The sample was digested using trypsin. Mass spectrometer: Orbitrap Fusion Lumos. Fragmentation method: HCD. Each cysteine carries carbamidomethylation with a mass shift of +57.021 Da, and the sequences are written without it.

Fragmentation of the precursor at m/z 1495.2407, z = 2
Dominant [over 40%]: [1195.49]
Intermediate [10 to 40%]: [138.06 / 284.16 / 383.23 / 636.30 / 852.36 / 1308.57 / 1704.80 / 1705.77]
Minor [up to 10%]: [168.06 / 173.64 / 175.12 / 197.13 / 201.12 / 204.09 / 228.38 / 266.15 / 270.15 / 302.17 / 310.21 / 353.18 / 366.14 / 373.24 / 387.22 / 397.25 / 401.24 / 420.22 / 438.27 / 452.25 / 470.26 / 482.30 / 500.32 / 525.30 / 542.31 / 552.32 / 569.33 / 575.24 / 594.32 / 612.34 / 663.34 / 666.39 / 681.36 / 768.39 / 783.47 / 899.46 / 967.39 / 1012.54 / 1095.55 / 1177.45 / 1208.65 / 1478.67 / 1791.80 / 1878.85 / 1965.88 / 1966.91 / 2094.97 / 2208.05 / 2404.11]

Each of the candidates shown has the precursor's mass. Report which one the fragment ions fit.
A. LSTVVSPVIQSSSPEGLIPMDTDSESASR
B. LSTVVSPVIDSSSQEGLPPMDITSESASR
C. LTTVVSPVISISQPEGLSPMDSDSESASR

Choice A (LSTVVSPVIQSSSPEGLIPMDTDSESASR). b and y ions that find a matching peak: 17 for A, 8 for B and 3 for C.

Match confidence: 99%
Matched peaks:
mz,ion
175.12,y1
197.13,internal PV
201.12,b2
284.16,b3-H2O
302.17,b3
310.21,internal PVI
373.24,a4
383.23,b4-H2O
387.22,internal STVV
401.24,b4
420.22,y4
438.27,internal PVIQ
482.30,b5-H2O
500.32,b5
525.30,internal PVIQS
569.33,b6-H2O
612.34,internal PVIQSS
636.30,y6
666.39,b7-H2O
783.47,b8
852.36,y8
967.39,y9
1195.49,y11
1308.57,y12
1478.67,y14
1704.80,y16
1791.80,y17
1878.85,y18
1965.88,y19